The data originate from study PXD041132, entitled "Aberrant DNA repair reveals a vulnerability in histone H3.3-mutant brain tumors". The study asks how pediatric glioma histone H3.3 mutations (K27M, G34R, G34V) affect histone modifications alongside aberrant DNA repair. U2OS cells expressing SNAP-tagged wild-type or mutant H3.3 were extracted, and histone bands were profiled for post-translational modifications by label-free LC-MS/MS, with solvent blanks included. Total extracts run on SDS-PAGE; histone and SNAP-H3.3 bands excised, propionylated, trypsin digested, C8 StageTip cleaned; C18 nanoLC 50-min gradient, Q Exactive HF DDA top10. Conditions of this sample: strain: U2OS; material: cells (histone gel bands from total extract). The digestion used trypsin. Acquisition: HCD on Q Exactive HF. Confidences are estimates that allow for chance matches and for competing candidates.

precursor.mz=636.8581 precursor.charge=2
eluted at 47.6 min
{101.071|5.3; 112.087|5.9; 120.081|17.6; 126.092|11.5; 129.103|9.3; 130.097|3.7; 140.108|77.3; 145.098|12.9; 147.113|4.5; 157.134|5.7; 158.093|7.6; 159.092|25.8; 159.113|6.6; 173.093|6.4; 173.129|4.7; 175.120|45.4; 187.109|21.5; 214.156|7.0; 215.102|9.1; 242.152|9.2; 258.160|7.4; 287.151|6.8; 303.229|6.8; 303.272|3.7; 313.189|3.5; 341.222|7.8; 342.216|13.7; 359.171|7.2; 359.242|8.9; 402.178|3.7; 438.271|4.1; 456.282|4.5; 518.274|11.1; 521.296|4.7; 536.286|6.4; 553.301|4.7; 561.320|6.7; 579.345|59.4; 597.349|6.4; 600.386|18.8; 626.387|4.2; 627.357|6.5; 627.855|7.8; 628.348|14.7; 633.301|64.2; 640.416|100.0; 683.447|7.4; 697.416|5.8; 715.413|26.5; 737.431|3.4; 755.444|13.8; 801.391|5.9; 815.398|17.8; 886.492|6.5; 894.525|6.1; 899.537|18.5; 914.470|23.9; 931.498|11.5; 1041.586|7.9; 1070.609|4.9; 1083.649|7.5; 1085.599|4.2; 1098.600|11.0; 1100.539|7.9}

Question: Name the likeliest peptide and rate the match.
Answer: DVFRDPALK[+56.0262]R, probable, 90%

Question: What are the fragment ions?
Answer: 640.416 -> y5; 633.301 -> b5; 579.345 -> y9²⁺; 175.120 -> y1; 914.470 -> b8; 187.109 -> a2; 120.081 -> imm(F); 628.348 -> p-NH3²⁺; 755.444 -> y6; 342.216 -> y2-NH3; 518.274 -> b4; 1098.600 -> b9; 215.102 -> b2; 359.242 -> y2; 1041.586 -> y8-NH3; 627.855 -> p-H2O²⁺; 158.093 -> y1-NH3; 894.525 -> y7-NH3; 112.087 -> imm(R-NH3); 801.391 -> b7; 1070.609 -> a9; 521.296 -> y8-NH3²⁺; 737.431 -> y6-H2O

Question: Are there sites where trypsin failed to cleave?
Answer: Yes; the enzyme missed 1, after R4.

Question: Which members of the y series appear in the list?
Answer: y1, y2, y5, y6 and y9.

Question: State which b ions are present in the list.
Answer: b2, b4, b5, b7, b8 and b9.

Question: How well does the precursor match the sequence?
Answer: The mass error is +2.4 ppm, as the calculated m/z is 636.8566.